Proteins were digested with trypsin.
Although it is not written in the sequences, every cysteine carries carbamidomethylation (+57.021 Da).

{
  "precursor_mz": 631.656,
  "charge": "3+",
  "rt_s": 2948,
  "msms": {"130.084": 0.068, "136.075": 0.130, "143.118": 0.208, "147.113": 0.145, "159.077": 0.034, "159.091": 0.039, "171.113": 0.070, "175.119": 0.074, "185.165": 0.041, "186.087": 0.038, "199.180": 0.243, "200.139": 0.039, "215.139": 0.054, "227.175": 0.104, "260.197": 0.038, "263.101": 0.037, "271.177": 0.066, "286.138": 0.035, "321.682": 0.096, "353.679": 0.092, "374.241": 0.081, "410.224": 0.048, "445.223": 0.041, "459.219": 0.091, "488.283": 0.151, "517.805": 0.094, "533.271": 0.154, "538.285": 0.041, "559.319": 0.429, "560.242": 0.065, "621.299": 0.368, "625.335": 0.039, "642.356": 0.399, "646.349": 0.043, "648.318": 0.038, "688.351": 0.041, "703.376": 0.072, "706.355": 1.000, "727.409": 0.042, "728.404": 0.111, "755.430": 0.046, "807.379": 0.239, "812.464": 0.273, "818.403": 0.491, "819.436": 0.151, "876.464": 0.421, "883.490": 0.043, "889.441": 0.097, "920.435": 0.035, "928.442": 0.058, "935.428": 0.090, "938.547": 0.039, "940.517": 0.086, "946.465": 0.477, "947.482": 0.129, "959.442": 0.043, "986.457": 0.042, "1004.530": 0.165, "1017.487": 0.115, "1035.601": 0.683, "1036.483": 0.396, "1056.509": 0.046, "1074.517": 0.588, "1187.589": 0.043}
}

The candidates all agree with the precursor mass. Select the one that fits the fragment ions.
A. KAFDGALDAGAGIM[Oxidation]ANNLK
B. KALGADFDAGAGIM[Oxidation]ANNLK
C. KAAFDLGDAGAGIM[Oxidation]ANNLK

Final answer: C, KAAFDLGDAGAGIM[Oxidation]ANNLK. Count of matched b and y ions: 22 for A, 22 for B and 25 for C.

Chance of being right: 0.99
Peaks accounted for: {"y1-NH3": 130.084, "int. LG-CO": 143.118, "y1": 147.113, "int. LG": 171.113, "int. AN": 186.087, "b2": 200.139, "y2": 260.197, "int. FD": 263.101, "b3": 271.177, "int. DLG": 286.138, "y6-CH4SO^2+": 321.682, "y6^2+": 353.679, "y3": 374.241, "y7^2+": 410.224, "b9^2+": 445.223, "y4": 488.283, "b5": 533.271, "y11^2+": 538.285, "y5": 559.319, "y6-CH4SO": 642.356, "b6": 646.349, "b7": 703.376, "y6": 706.355, "y8-CH4SO": 812.464, "b8": 818.403, "y7": 819.436, "y8": 876.464, "b9": 889.441, "b10-H2O": 928.442, "y10-CH4SO": 940.517, "b10": 946.465, "y9": 947.482, "y10": 1004.530, "b11": 1017.487, "b12-H2O": 1056.509, "b12": 1074.517, "b13": 1187.589}